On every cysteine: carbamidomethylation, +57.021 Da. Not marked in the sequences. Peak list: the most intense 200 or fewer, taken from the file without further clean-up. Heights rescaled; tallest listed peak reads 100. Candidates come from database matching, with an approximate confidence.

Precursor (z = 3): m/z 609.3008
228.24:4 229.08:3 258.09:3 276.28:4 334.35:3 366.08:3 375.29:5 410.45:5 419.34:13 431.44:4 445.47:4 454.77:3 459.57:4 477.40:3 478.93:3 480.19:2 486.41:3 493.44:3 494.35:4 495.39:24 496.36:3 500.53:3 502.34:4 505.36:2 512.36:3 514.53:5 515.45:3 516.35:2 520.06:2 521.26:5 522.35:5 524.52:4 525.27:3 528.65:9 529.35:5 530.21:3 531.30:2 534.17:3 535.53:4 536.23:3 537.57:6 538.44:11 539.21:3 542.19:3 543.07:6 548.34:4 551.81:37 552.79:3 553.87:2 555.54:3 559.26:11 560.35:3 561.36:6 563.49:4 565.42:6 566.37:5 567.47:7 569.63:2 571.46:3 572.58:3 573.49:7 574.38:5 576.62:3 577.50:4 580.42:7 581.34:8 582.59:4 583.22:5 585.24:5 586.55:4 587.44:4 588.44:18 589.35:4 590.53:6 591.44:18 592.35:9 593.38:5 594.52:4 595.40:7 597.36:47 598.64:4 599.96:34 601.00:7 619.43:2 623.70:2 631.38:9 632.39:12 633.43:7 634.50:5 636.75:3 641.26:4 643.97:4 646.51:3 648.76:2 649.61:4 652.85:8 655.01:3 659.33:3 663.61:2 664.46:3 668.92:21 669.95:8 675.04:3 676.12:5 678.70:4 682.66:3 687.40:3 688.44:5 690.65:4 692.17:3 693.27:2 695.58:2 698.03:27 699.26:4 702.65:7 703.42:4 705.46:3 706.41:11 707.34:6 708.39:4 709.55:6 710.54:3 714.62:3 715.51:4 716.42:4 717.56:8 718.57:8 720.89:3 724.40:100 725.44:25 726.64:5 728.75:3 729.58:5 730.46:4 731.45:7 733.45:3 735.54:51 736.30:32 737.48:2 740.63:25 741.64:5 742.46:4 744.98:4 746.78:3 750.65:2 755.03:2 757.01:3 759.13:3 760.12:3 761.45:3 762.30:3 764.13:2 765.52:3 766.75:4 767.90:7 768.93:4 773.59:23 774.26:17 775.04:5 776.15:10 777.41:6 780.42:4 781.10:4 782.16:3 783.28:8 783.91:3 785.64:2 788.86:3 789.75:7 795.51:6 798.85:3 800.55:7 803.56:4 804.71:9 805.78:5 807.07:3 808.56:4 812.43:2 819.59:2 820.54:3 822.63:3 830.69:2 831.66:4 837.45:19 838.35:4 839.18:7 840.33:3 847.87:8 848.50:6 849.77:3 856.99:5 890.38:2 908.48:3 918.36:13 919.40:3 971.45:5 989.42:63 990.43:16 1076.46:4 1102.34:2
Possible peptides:
  FIGLQEDDAIDSFVEK [0.99]
Modified residues: none
Calculated monoisotopic mass: 1824.8782 Da
Bond coverage: 7 of 15
Observed mass: 1824.881 Da
Residues the ladder does not order: F1-I2, G3-Q5, E6-D8, D11-S12, F13-V14, E15-K16
Peak identities: 419.34 [y7++], 495.39 [b9++], 551.81 [b10++], 559.26 [b5], 560.35 [b5 iso1], 652.85 [b12++], 724.40 [y6], 725.44 [y6 iso1], 776.15 [b14++], 783.28 [y14++], 837.45 [y7], 838.35 [y7 iso1], 908.48 [y8], 918.36 [b8], 919.40 [b8 iso1], 989.42 [b9], 990.43 [b9 iso1]

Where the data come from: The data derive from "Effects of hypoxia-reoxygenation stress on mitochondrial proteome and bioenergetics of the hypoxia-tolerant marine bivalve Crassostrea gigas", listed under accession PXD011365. The sample was taken from Magallana gigas. Proteolytic enzyme: trypsin. Low-resolution MS/MS; allow 0.5 m/z on fragment masses.